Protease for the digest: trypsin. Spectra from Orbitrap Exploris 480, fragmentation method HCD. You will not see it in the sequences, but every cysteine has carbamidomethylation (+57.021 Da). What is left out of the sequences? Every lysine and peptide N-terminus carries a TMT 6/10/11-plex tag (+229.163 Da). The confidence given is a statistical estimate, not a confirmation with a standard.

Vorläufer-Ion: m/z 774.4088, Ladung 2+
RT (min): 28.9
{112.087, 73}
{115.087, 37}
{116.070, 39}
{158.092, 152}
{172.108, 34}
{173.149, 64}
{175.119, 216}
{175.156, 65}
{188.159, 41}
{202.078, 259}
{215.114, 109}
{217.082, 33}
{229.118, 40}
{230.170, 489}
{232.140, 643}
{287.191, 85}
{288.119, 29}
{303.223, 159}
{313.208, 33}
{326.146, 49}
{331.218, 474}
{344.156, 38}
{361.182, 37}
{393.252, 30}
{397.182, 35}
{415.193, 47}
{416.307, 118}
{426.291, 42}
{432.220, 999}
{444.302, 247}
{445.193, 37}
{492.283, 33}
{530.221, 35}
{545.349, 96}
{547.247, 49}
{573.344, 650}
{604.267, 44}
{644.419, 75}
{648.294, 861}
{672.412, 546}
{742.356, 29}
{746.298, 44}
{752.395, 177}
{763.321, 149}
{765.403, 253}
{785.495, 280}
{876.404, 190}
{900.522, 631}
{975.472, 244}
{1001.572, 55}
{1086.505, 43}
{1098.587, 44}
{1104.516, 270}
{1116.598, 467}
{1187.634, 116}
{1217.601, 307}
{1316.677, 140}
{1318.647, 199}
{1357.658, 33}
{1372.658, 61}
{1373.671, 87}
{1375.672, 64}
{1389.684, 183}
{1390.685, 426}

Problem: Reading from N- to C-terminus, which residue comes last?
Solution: R (arginine).

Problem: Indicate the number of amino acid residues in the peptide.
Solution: Length: 12 residues.

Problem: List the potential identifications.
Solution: TIEVLDTDAEGR
P(correct): 0.99

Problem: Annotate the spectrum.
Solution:
m/z 112.087: immonium R-NH3
m/z 158.092: y1-NH3
m/z 175.119: y1
m/z 215.114: y2-NH3
m/z 217.082: DT internal
m/z 229.118: EV internal
m/z 230.170: tag ion
m/z 232.140: y2
m/z 288.119: TDA internal
m/z 303.223: a1
m/z 331.218: b1
m/z 344.156: y3-NH3
m/z 361.182: y3
m/z 415.193: y4-NH3
m/z 416.307: a2
m/z 426.291: b2-H2O
m/z 432.220: y4
m/z 444.302: b2
m/z 445.193: LDTD internal
m/z 530.221: y5-NH3
m/z 545.349: a3
m/z 547.247: y5
m/z 573.344: b3
m/z 644.419: a4
m/z 648.294: y6
m/z 672.412: b4
m/z 746.298: y7-NH3
m/z 763.321: y7
m/z 765.403: p-H2O 2+
m/z 785.495: b5
m/z 876.404: y8
m/z 900.522: b6
m/z 975.472: y9
m/z 1001.572: b7
m/z 1086.505: y10-H2O
m/z 1098.587: b8-H2O
m/z 1104.516: y10
m/z 1116.598: b8
m/z 1187.634: b9
m/z 1217.601: y11
m/z 1316.677: b10

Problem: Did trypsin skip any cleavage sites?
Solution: No missed sites.

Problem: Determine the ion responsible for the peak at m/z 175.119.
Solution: The signal at m/z 175.119 corresponds to y1, namely the last residue (R), charge 1+.